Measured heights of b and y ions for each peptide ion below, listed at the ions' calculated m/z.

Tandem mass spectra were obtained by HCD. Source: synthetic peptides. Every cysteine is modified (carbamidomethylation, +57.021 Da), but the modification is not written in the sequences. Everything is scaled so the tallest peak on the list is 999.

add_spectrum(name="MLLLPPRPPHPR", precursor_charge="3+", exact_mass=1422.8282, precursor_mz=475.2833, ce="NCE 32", data={953.543: (10, "y8"), 646.901: (250, "y11++"), 603.336: (80, "y5"), 590.359: (899, "y10++"), 533.817: (390, "y9++"), 477.275: (999, "y8++"), 428.749: (60, "y7++"), 380.222: (20, "y6++"), 358.216: (120, "b3"), 272.172: (30, "y2"), 245.132: (290, "b2"), 175.119: (30, "y1")})

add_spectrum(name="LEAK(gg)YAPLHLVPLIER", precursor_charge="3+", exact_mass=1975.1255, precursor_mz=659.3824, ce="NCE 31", data={1420.831: (30, "y12"), 1257.768: (30, "y11"), 1186.731: (140, "y10"), 1089.678: (30, "y9"), 1000.546: (80, "b8"), 976.594: (120, "y8"), 932.028: (140, "y15++"), 887.462: (20, "b7"), 867.507: (599, "y14++"), 839.535: (410, "y7"), 831.988: (220, "y13++"), 790.409: (80, "b6"), 780.451: (10, "b13++"), 726.451: (410, "y6"), 719.372: (40, "b5"), 710.919: (430, "y12++"), 675.382: (50, "b11++"), 629.388: (290, "y11++"), 627.382: (999, "y5"), 625.848: (110, "b10++"), 593.869: (380, "y10++"), 569.306: (190, "b9++"), 556.309: (90, "b4"), 545.343: (20, "y9++"), 530.330: (20, "y4"), 488.801: (260, "y8++"), 444.235: (10, "b7++"), 417.246: (20, "y3"), 314.171: (80, "b3"), 304.162: (20, "y2"), 243.134: (470, "b2"), 175.119: (80, "y1")})

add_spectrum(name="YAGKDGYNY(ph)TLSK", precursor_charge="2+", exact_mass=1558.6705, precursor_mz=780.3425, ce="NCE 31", data={1326.540: (240, "b11"), 1325.577: (190, "y11"), 1213.456: (120, "b10"), 1140.461: (999, "y9"), 1112.408: (90, "b9"), 1025.434: (579, "y8"), 698.811: (529, "y12++"), 663.292: (979, "y11++"), 634.782: (200, "y10++"), 607.232: (60, "b10++"), 535.251: (240, "b5"), 448.277: (220, "y4"), 420.224: (110, "b4"), 347.229: (280, "y3"), 235.108: (200, "b2"), 234.145: (809, "y2"), 147.113: (230, "y1")})